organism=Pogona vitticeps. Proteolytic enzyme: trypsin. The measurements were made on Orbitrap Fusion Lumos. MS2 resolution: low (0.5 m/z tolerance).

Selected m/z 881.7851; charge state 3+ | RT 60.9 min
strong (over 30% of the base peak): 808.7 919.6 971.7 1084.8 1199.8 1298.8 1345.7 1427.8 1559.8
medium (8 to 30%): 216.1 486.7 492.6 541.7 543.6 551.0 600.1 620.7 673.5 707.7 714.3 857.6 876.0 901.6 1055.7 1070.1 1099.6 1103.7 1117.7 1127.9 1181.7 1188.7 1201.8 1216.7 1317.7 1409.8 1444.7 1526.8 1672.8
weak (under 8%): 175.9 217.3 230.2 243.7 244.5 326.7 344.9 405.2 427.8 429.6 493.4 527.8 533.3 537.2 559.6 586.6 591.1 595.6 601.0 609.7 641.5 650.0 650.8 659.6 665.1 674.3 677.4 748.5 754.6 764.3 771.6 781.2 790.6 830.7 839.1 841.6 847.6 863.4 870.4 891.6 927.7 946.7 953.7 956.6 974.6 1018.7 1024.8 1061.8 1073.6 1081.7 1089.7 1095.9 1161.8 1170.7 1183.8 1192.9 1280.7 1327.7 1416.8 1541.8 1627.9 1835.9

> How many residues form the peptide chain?
23 residues.

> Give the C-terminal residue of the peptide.
The residue is arginine (R).

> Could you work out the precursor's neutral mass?
2642.333 Da, which is the difference m/z − 1.00728 multiplied by 3.

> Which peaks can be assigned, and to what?
ion	m/z
y4	492.6
y5 +K	620.7
y6 +S	707.7
y7 +T	808.7
y8 +Y	971.7
y8^2+	486.7
y9 +L	1084.8
y10 +D	1199.8
y11 +V	1298.8
y11^2+	650.0
y12 +E	1427.8
y13 +V	1526.8
y13^2+	764.3
y14 +T	1627.9
y15^2+ +P	863.4
y19^2+	1070.1
y20^2+ +D	1127.9
b6	748.5
b8 +GN	919.6
b10 +PT	1117.7
b10^2+	559.6
b11 +V	1216.7
b12 +E	1345.7
b12^2+	673.5
b13 +V	1444.7
b14 +D	1559.8
b15 +L	1672.8
b16 +Y	1835.9
b21^2+	1161.8
y7-18	790.6
y8-18	953.7
y10-18	1181.7
y12-18	1409.8
b8-18	901.6
b10-18	1099.6
b11-18^2+	600.1
p-18^3+	876.0
y4 M+1	493.4

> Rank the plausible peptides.
EIFDSRGNPTVEVDLYTSKGLFR - 0.99

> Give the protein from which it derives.
phosphopyruvate hydratase (LOC110073260, A0A6J0SSP7), residues 49 to 71.

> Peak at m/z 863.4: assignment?
mz=863.4; ion=y15^2+; description=the last 15 residues (PTVEVDLYTSKGLFR), charge 2+